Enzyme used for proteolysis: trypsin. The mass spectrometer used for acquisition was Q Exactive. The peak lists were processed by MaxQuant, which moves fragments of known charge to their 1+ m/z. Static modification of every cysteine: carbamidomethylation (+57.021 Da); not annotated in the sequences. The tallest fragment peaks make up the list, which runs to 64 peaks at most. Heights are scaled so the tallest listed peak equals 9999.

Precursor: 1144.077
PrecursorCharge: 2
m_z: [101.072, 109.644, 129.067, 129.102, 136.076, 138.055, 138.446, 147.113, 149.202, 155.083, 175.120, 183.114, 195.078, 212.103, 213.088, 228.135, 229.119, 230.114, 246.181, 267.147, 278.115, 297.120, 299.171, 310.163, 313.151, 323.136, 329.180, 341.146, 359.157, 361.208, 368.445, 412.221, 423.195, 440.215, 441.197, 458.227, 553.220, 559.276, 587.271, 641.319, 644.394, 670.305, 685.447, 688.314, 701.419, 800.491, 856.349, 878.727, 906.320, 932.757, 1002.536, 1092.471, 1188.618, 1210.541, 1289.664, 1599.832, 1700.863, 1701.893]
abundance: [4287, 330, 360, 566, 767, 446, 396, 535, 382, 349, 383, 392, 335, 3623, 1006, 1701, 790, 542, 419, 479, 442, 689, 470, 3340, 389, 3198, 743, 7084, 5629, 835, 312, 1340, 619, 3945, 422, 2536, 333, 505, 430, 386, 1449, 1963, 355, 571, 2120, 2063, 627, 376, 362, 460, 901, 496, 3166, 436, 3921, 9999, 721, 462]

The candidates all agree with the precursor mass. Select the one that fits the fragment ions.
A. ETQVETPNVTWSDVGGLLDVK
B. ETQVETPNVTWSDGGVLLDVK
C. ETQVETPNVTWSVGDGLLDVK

A - ETQVETPNVTWSDVGGLLDVK. The counts of b and y ions that match are 15 for A, 13 for B and 13 for C.

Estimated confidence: confident
Fragment matches:
- immonium Q, 101.072
- y1-H2O+, 129.102
- y1+, 147.113
- internal-PN, 212.103
- b2-H2O+, 213.088
- internal-QV, 228.135
- internal-VE, 229.119
- internal-TQ, 230.114
- y2+, 246.181
- internal-TPN, 313.151
- internal-TQV, 329.180
- b3-H2O+, 341.146
- b3+, 359.157
- y3+, 361.208
- internal-TPNV, 412.221
- b4-H2O+, 440.215
- b4-NH3+, 441.197
- b4+, 458.227
- b5+, 587.271
- y6+, 644.394
- b6-H2O+, 670.305
- b6+, 688.314
- y7+, 701.419
- y8+, 800.491
- y10+, 1002.536
- y11+, 1188.618
- y12+, 1289.664
- y15+, 1599.832
- y16+, 1700.863